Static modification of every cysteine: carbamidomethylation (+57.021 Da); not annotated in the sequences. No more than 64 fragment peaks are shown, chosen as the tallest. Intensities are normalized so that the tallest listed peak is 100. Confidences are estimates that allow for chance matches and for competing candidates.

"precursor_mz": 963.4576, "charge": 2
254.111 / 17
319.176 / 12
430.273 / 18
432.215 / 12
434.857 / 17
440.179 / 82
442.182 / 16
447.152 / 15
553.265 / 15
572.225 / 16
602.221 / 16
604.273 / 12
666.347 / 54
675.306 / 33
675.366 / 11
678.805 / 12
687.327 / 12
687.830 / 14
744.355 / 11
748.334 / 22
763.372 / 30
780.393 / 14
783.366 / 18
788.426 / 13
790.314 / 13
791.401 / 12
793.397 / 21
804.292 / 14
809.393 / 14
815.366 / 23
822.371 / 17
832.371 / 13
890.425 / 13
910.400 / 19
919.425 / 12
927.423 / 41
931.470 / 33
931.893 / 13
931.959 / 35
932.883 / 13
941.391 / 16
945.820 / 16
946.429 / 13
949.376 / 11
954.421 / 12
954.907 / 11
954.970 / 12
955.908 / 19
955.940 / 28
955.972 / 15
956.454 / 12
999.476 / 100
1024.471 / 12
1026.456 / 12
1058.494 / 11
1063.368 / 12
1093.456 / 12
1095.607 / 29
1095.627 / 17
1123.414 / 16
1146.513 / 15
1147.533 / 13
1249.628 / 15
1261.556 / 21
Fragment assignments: 432.215 -> y3; 675.306 -> y5; 999.476 -> y8; 1146.513 -> y9; 687.327 -> y11²⁺; 440.179 -> b3; 553.265 -> b4; 666.347 -> b5; 780.393 -> b6; 927.423 -> b7; 1024.471 -> b8; 678.805 -> y11-NH3²⁺; 763.372 -> b6-NH3; 910.400 -> b7-NH3; 687.830 -> y11²⁺ M+1
Call: FYEILNM(+15.99)PNLNEEQR - 99%
PTMs: oxidation on M7; Formula: C84H128N22O28S; Monoisotopic mass: 1924.8989 Da; Error: +0.9 ppm; Explained intensity: 37%; Cleavages seen: 8 of 14; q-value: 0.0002

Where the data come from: The material is from Homo sapiens. Immunoprecipitation coupled to mass spectrometry was used to find proteins interacting with Golm1 (GP73). A high-affinity anti-Golm1 monoclonal antibody or control IgG was used to pull down proteins from human cell line lysates, and proteins enriched in or exclusive to the Golm1 pull-down were considered putative partners. The sample: strain: NCI-H295R; treatment: anti-Golm1 (GP73) antibody pull-down; extract: immunoprecipitation. Digestion protease: trypsin. Acquired on Bruker Daltonics timsTOF series.